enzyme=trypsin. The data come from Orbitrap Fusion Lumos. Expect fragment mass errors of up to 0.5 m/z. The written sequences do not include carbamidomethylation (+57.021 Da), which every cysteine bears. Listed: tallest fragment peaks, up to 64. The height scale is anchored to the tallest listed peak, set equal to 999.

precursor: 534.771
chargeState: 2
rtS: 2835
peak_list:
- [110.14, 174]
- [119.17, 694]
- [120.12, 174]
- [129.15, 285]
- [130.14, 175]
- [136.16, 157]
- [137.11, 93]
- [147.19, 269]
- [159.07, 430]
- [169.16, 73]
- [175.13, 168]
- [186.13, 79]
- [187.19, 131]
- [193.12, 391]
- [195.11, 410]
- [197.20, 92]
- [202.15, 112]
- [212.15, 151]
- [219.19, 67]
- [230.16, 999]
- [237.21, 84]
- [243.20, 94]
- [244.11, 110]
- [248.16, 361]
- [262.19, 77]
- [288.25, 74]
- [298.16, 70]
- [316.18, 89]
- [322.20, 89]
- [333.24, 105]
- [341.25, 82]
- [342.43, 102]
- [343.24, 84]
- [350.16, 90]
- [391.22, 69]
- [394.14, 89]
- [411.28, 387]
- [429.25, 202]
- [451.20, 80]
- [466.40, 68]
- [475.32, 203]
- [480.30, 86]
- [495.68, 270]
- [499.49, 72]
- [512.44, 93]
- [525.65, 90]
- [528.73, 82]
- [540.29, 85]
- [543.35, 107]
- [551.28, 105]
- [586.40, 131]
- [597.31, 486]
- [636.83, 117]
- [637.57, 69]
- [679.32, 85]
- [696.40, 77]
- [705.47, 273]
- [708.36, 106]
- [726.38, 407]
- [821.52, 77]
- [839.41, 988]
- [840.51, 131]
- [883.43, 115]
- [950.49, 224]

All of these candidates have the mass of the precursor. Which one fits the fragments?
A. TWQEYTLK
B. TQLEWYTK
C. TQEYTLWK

It's B: TQLEWYTK. In terms of matched b and y ions, the counts are 5 for A, 9 for B and 4 for C.

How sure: very strong
Peak assignments:
- 230.16: b(2)+
- 839.41: y(6)+
- 597.31: y(4)+
- 159.07: immonium W
- 726.38: y(5)+
- 411.28: y(3)+
- 248.16: y(2)+
- 129.15: y(1)-H2O+
- 147.19: y(1)+
- 950.49: y(7)-NH3+
- 136.16: immonium Y
- 212.15: b(2)-H2O+
- 840.51: y(6)+ M+1
- 202.15: a(2)+
- 708.36: y(5)-H2O+
- 525.65: precursor-H2O++
- 343.24: b(3)+